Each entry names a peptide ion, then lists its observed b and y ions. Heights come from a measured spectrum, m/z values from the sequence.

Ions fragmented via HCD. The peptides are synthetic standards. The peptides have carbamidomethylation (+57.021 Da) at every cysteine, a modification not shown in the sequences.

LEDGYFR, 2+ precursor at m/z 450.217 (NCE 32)
657.299:100 y5;
542.272:62 y4;
786.342:51 y6;
243.134:16 b2;
175.119:14 y1;
322.187:9 y2;
485.251:3 y3;
358.161:2 b3